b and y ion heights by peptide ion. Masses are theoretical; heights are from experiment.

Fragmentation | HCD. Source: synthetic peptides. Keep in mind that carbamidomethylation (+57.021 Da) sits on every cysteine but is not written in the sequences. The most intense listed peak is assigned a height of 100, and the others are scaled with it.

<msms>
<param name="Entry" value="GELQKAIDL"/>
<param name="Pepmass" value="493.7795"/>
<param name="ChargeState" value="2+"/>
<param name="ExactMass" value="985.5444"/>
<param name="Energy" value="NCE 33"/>
<MZ>132.102 187.071 247.129 300.155 314.177 344.205 360.213 400.747 431.250 556.309 559.345 627.346 687.404 740.430 800.488 855.457</MZ>
<i>82 98 100 33 1 1 4 7 2 33 66 71 34 25 22 26</i>
<label>"y(1)" "b(2)" "y(2)" "b(3)" "b(6)(2+)" "y(6)(2+)" "y(3)" "y(7)(2+)" "y(4)" "b(5)" "y(5)" "b(6)" "y(6)" "b(7)" "y(7)" "b(8)"</label>
</msms>

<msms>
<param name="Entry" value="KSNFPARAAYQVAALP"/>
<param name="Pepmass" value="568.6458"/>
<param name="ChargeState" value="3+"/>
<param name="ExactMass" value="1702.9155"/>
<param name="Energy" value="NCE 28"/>
<MZ>116.071 216.134 229.155 472.259 477.246 553.791 617.820 667.354 702.873 738.391 794.933 943.511 1106.574</MZ>
<i>72 1 10 1 2 3 33 36 60 100 19 1 2</i>
<label>"y(1)" "b(2)" "y(2)" "b(9)(2+)" "b(4)" "b(10)(2+)" "b(11)(2+)" "b(12)(2+)" "b(13)(2+)" "b(14)(2+)" "b(15)(2+)" "b(9)" "b(10)"</label>
</msms>

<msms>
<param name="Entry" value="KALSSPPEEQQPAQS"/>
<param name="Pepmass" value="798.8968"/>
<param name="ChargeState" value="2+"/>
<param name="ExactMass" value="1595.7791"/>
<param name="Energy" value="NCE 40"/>
<MZ>106.050 200.139 234.108 305.146 313.223 400.255 402.198 405.721 487.287 530.257 534.272 584.340 810.436 939.478 1013.453 1067.537 1110.506 1195.595</MZ>
<i>12 6 72 19 19 20 100 3 47 3 3 16 26 21 1 18 8 23</i>
<label>"y(1)" "b(2)" "y(2)" "y(3)" "b(3)" "b(4)" "y(4)" "b(8)(2+)" "b(5)" "y(5)" "b(10)(2+)" "b(6)" "b(8)" "b(9)" "y(9)" "b(10)" "y(10)" "b(11)"</label>
</msms>

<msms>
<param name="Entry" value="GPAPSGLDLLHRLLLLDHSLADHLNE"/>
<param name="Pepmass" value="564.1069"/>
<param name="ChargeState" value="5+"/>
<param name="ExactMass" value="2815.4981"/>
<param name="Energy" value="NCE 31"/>
<MZ>148.060 155.081 226.119 262.103 375.187 410.203 467.225 512.246 518.246 556.338 594.681 607.836 632.674 669.378 670.369 695.336 708.064 730.751 746.406 784.101 803.108 811.394 832.119 864.470 891.517 898.427 948.508 1150.512</MZ>
<i>6 100 39 29 6 5 9 4 8 4 8 10 7 5 14 4 8 24 11 6 11 10 28 8 3 13 6 4</i>
<label>"y(1)" "b(2)" "b(3)" "y(2)" "y(3)" "b(5)" "b(6)" "y(4)" "y(9)(2+)" "b(16)(3+)" "b(17)(3+)" "b(12)(2+)" "y(16)(3+)" "b(19)(3+)" "y(17)(3+)" "b(8)" "y(18)(3+)" "b(21)(3+)" "y(19)(3+)" "y(20)(3+)" "y(21)(3+)" "y(7)" "y(22)(3+)" "y(23)(3+)" "b(17)(2+)" "y(8)" "y(16)(2+)" "y(10)"</label>
</msms>

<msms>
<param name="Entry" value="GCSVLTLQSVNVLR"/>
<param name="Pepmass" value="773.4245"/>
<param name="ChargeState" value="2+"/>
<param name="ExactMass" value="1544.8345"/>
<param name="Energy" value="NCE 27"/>
<MZ>175.119 218.059 288.203 305.091 387.271 404.160 501.314 517.244 571.848 600.383 618.292 621.382 687.415 731.376 815.473 859.434 928.557 946.466 1029.605 1045.535 1142.689 1159.578 1241.758 1258.646 1328.790 1371.730</MZ>
<i>13 15 13 17 6 11 21 9 3 12 8 1 46 6 74 2 55 1 100 1 65 1 9 2 13 1</i>
<label>"y(1)" "b(2)" "y(2)" "b(3)" "y(3)" "b(4)" "y(4)" "b(5)" "y(10)(2+)" "y(5)" "b(6)" "y(11)(2+)" "y(6)" "b(7)" "y(7)" "b(8)" "y(8)" "b(9)" "y(9)" "b(10)" "y(10)" "b(11)" "y(11)" "b(12)" "y(12)" "b(13)"</label>
</msms>

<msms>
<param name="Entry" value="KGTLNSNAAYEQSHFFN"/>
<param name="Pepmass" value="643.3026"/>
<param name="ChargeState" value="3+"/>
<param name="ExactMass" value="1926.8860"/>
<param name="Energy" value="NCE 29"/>
<MZ>133.061 280.129 358.190 393.709 429.227 514.298 536.230 564.257 601.330 651.289 715.373 751.355 779.347 786.410 824.889 857.448 898.424 908.390 1020.511 1071.453</MZ>
<i>78 12 16 37 12 10 10 13 8 20 43 18 18 83 34 100 29 31 26 34</i>
<label>"y(1)" "y(2)" "b(7)(2+)" "b(8)(2+)" "b(9)(2+)" "b(5)" "y(8)(2+)" "y(4)" "b(6)" "y(5)" "b(7)" "b(14)(2+)" "y(6)" "b(8)" "b(15)(2+)" "b(9)" "b(16)(2+)" "y(7)" "b(10)" "y(8)"</label>
</msms>

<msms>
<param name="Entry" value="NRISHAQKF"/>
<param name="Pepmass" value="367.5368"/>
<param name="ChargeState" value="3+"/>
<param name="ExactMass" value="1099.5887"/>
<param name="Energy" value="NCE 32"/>
<MZ>166.086 271.151 294.181 304.667 315.672 340.185 384.235 404.215 468.262 471.267 493.277 608.326 630.336 679.363 807.422</MZ>
<i>55 55 29 73 3 30 21 30 4 100 7 44 3 41 10</i>
<label>"y(1)" "b(2)" "y(2)" "b(5)(2+)" "y(5)(2+)" "b(6)(2+)" "b(3)" "b(7)(2+)" "b(8)(2+)" "b(4)" "y(4)" "b(5)" "y(5)" "b(6)" "b(7)"</label>
</msms>

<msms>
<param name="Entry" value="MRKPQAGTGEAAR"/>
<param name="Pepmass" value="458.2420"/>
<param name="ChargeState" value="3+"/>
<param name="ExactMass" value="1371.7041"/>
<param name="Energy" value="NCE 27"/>
<MZ>175.119 288.149 317.193 356.700 385.211 416.244 435.734 446.236 464.245 479.241 503.257 528.766 543.289 564.285 604.305 641.355 661.326 732.363</MZ>
<i>23 20 39 37 24 20 16 39 11 15 94 14 16 9 65 15 100 71</i>
<label>"y(1)" "b(2)" "y(3)" "b(6)(2+)" "b(7)(2+)" "b(3)" "b(8)(2+)" "y(4)" "b(9)(2+)" "y(10)(2+)" "y(5)" "b(10)(2+)" "y(11)(2+)" "b(11)(2+)" "y(6)" "b(5)" "y(7)" "y(8)"</label>
</msms>

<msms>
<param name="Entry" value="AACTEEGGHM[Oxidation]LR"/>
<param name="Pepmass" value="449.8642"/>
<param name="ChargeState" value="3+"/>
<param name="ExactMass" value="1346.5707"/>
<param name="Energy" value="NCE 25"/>
<MZ>143.081 175.119 303.112 343.674 408.195 472.716 523.240 603.255 638.774 686.340 815.383</MZ>
<i>28 4 9 5 10 13 77 100 19 9 9</i>
<label>"b(2)" "y(1)" "b(3)" "y(6)(2+)" "y(7)(2+)" "y(8)(2+)" "y(9)(2+)" "y(10)(2+)" "y(11)(2+)" "y(6)" "y(7)"</label>
</msms>

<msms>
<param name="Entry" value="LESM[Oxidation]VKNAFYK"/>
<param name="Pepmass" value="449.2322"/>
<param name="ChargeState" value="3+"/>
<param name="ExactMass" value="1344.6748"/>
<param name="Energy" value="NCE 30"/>
<MZ>147.113 243.134 310.176 435.248 457.245 508.765 528.282 552.281 616.803 642.325 770.420 869.488 889.445</MZ>
<i>71 29 46 10 12 16 12 100 75 26 38 26 9</i>
<label>"y(1)" "b(2)" "y(2)" "y(7)(2+)" "y(3)" "y(8)(2+)" "y(4)" "y(9)(2+)" "y(10)(2+)" "y(5)" "y(6)" "y(7)" "b(8)"</label>
</msms>

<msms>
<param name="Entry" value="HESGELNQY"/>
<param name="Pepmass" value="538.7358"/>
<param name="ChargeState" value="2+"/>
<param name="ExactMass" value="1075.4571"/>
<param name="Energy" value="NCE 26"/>
<MZ>182.081 267.109 270.606 310.140 327.148 354.141 384.170 411.162 424.183 448.199 537.267 540.205 653.289 723.331 767.332 895.390</MZ>
<i>37 12 1 21 13 4 27 6 8 36 2 100 87 1 63 41</i>
<label>"y(1)" "b(2)" "b(5)(2+)" "y(2)" "b(6)(2+)" "b(3)" "b(7)(2+)" "b(4)" "y(3)" "b(8)(2+)" "y(4)" "b(5)" "b(6)" "y(6)" "b(7)" "b(8)"</label>
</msms>

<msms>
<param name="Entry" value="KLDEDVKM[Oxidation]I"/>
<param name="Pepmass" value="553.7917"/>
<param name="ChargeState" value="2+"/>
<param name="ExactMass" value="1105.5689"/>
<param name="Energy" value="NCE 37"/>
<MZ>132.102 242.186 279.137 357.213 407.232 486.256 488.244 506.301 601.283 621.328 700.351 750.370 828.446 865.397 978.481</MZ>
<i>11 25 93 31 62 21 10 19 96 6 100 5 89 19 8</i>
<label>"y(1)" "b(2)" "y(2)" "b(3)" "y(3)" "b(4)" "b(8)(2+)" "y(4)" "b(5)" "y(5)" "b(6)" "y(6)" "b(7)" "y(7)" "y(8)"</label>
</msms>

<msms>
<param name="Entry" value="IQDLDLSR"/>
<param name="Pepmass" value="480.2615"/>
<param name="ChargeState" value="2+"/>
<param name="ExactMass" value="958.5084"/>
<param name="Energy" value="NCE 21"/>
<MZ>175.119 242.150 262.151 357.177 375.235 423.719 470.261 490.262 585.288 603.346 698.372 718.373 846.432</MZ>
<i>1 46 3 9 5 18 2 10 1 10 1 100 17</i>
<label>"y(1)" "b(2)" "y(2)" "b(3)" "y(3)" "y(7)(2+)" "b(4)" "y(4)" "b(5)" "y(5)" "b(6)" "y(6)" "y(7)"</label>
</msms>

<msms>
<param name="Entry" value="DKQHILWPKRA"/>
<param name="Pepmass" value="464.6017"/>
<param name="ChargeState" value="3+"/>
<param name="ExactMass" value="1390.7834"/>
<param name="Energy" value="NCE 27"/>
<MZ>236.156 244.129 246.156 255.127 311.669 329.195 368.211 372.188 374.251 385.737 442.279 461.251 471.304 509.247 510.809 574.838 622.331 657.383 735.415 770.467 883.551 921.494</MZ>
<i>20 9 2 3 13 15 19 5 4 6 10 25 100 25 34 30 14 39 14 21 2 4</i>
<label>"y(4)(2+)" "b(2)" "y(2)" "b(4)(2+)" "b(5)(2+)" "y(5)(2+)" "b(6)(2+)" "b(3)" "y(3)" "y(6)(2+)" "y(7)(2+)" "b(7)(2+)" "y(4)" "b(4)" "y(8)(2+)" "y(9)(2+)" "b(5)" "y(5)" "b(6)" "y(6)" "y(7)" "b(7)"</label>
</msms>